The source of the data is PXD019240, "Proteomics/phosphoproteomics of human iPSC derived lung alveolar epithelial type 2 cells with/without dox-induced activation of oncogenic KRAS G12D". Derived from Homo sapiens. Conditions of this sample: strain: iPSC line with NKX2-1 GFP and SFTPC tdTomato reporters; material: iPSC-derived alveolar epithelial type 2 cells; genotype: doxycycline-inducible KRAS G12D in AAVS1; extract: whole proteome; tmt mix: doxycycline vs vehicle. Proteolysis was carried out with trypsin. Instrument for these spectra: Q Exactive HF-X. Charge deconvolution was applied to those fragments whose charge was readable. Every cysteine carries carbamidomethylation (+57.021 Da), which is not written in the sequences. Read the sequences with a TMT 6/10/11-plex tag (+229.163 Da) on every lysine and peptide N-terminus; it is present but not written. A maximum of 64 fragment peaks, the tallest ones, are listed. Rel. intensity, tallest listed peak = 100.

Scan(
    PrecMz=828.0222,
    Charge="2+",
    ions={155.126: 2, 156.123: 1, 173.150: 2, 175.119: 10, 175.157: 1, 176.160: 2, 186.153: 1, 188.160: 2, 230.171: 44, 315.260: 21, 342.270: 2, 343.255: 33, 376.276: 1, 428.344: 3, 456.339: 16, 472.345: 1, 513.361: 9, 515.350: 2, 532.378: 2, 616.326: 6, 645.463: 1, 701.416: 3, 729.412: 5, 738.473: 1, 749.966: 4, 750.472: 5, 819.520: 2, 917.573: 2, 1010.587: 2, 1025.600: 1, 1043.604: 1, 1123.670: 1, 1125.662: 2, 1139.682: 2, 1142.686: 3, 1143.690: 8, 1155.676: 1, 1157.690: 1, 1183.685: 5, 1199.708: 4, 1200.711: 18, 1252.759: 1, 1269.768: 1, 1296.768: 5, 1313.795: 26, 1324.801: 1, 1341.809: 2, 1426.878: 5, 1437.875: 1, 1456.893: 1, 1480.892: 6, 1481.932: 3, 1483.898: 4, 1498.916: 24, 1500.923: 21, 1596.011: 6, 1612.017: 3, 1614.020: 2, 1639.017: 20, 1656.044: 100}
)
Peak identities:
y1 +R	175.12
y2 +K	532.38
y3 +I	645.46
y6 +GNT	917.57
y8 +PQ	1142.69
y9 +G	1199.71
b1 +I	343.26
b2 +L	456.34
b3 +G	513.36
b5 +PQ	738.47
b8 +GNT	1010.59
b9 +I	1123.67
y2-NH3	515.35
y8-NH3	1125.66
a1	315.26
a2	428.34
tag ion	230.17
Candidates, best first:
- ILGPQGNTIKR 99%
Calculated monoisotopic mass: 1654.0296 Da | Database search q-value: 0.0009 | Neutral mass: 1654.030 Da | Order taken from the database: P4-Q5, G6-T8